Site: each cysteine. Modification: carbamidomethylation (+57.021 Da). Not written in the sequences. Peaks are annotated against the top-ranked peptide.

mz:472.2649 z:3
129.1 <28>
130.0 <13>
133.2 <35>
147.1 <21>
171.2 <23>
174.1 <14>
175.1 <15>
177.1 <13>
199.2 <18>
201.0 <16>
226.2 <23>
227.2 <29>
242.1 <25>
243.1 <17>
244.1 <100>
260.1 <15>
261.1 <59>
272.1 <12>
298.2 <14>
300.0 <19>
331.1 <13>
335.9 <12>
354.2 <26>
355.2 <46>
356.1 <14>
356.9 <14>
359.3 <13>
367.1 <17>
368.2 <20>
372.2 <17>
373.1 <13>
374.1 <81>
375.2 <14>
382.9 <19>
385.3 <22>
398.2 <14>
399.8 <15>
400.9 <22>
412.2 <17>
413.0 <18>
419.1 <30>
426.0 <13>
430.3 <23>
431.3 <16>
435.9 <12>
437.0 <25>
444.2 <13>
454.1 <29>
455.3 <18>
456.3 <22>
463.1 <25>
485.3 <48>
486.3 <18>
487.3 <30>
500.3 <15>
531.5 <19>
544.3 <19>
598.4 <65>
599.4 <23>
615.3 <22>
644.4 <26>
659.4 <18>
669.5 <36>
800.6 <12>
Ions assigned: 129.1 [y1-H2O]; 147.1 [y1]; 244.1 [y2]; 261.1 [b2]; 354.2 [y3-H2O]; 355.2 [y3-NH3]; 372.2 [y3]; 374.1 [b3]; 375.2 [b3 isotope]; 400.9 [y7++]; 485.3 [y4]; 486.3 [y4 isotope]; 487.3 [b4]; 598.4 [y5]; 599.4 [y5 isotope]; 615.3 [b5]; 669.5 [y6]
Assignment: MEILQMALLQPK [almost certain, 99%]
Elemental formula: C63H111N15O17S2
Precursor mass error: +0.3 ppm
Share of listed intensity explained: 43%
Bond coverage: 10 of 11
Protein match: Fe-S cluster assembly ATPase SufC (sufC, A0A1S1P444)
Organism: Methylorubrum extorquens

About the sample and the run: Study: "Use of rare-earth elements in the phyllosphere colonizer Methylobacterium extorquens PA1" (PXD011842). The sample material stems from Methylorubrum extorquens PA1. Experimental condition: strain: PA1; material: bacterial cells; setting: in planta (Arabidopsis thaliana phyllosphere). Protein digestion was performed with trypsin. Instrument = Orbitrap Fusion; fragmentation = HCD. Fragment tolerance: 0.5 m/z.